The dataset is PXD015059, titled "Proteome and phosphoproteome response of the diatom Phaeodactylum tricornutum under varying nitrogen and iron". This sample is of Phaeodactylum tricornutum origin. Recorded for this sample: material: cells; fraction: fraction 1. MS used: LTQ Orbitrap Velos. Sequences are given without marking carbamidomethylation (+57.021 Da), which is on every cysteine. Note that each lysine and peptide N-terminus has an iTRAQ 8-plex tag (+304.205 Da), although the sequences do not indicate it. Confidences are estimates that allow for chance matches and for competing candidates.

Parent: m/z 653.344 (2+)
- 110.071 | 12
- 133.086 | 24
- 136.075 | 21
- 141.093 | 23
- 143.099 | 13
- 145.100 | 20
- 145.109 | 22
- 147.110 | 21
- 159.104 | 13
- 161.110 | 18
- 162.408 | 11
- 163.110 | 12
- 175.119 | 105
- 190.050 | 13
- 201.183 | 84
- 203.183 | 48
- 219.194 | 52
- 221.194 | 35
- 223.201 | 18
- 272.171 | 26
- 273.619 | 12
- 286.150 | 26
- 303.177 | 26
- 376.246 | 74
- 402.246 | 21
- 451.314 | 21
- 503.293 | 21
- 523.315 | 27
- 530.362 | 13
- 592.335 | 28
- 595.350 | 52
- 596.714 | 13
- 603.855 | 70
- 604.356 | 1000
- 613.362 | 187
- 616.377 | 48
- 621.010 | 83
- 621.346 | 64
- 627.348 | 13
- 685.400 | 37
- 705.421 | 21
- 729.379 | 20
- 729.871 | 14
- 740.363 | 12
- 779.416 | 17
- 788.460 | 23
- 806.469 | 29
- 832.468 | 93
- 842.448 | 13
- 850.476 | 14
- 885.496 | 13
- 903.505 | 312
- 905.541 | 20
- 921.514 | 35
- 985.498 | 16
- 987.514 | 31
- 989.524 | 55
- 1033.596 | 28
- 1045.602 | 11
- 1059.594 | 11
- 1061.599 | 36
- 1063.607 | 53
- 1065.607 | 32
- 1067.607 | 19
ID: AFS(+79.97)LTVQR
Chance of being right: 99%
Not ruled out: none
Modifications: phosphorylation on S3
Calculated mass: 1304.6797 Da
Bonds covered: 7 of 7
Observed mass: 1304.673 Da
Residues the ladder does not order: none
Peak identities:
175.12 y1
286.15 y2-NH3
303.18 y2
376.25 b1
402.25 y3
503.29 y4
523.32 b2
592.34 b3-H3PO4
604.36 prec-H3PO4 2+
616.38 y5
685.40 y6-H3PO4
705.42 b4-H3PO4
806.47 b5-H3PO4
832.47 y7-H3PO4
905.54 b6-H3PO4
985.50 b6-H2O
1033.60 b7-H3PO4